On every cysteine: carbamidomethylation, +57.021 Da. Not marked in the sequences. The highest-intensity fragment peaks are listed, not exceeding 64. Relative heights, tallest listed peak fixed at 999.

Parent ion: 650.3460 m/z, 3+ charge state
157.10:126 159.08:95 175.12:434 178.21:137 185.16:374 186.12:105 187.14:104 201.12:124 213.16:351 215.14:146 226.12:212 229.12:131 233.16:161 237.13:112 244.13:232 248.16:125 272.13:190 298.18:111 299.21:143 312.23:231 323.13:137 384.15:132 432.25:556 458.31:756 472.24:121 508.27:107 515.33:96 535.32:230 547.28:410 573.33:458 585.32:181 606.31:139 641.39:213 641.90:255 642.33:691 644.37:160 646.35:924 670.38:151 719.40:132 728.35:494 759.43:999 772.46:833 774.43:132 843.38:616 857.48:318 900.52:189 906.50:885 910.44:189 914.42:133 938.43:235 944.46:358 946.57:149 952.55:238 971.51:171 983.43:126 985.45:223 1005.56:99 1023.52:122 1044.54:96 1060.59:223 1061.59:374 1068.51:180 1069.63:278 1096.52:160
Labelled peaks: 175.12 [y(1)]; 201.12 [a(2)]; 229.12 [b(2)]; 299.21 [internal KLG]; 432.25 [y(3)]; 472.24 [b(4)]; 547.28 [y(4)]; 585.32 [b(5)]; 646.35 [y(5)]; 759.43 [y(6)]; 906.50 [y(7)]; 944.46 [b(9)]; 1005.56 [y(8)]
Interpretation: LDDKLGTSNVFIVDKER [almost certain, 99%]
PTMs: none; Formula: C85H141N23O29; Monoisotopic mass: 1948.0266 Da; Precursor mass error: -5.3 ppm; Intensity explained: 31%; Bond coverage: 10 of 16; Organism: Flavobacterium johnsoniae; Precursor neutral mass: 1948.016 Da; Order taken from the database: L1-D2, D3-K4, G6-N9, K15-E16

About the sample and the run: Sample origin: Flavobacterium johnsoniae UW101. Recorded for this sample: strain: UW101; material: soluble fraction; extract: SDS-PAGE gel bands, trypsin digest. Digestion protease: trypsin. Spectra were acquired on Orbitrap Fusion Lumos.